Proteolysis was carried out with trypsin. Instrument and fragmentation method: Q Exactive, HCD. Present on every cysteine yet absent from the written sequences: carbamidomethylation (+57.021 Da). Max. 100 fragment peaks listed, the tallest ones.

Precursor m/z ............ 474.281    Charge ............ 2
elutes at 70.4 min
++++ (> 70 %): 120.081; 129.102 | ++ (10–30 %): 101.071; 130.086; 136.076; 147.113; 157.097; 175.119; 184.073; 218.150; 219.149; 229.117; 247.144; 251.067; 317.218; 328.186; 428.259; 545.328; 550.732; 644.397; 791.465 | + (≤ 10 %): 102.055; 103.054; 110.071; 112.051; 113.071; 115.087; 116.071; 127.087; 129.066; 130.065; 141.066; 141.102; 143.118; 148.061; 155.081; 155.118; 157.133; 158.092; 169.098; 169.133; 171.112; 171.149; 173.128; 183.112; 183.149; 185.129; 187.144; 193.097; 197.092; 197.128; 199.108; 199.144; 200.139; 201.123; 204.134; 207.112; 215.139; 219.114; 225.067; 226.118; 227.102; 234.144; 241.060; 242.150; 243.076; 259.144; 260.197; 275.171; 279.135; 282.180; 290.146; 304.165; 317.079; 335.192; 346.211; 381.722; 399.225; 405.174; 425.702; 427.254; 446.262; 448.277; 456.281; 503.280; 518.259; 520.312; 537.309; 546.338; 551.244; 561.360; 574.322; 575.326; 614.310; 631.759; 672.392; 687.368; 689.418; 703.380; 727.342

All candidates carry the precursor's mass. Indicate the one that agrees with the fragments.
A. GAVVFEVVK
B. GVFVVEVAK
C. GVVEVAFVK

Option B. Match counts for b and y ions: 2 for A, 9 for B and 4 for C.

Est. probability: 99%
Peak labels: y1 at 147.113, y2 at 218.150, y3 at 317.218, y4 at 446.262, y5 at 545.328, y6 at 644.397, y7 at 791.465, b2 at 157.097, b3 at 304.165, y1-NH3 at 130.086, y2-H2O at 200.139, y2-NH3 at 201.123, a2 at 129.102, int VA-CO at 143.118, int VA at 171.112, int VV-CO at 171.149, int VV at 199.144, int VF-CO at 219.149, int VE at 229.117, int VF at 247.144, int VVE at 328.186, int VFV at 346.211, int VEVA at 399.225, int VVEV at 427.254, Imm-E at 102.055, Imm-F at 120.081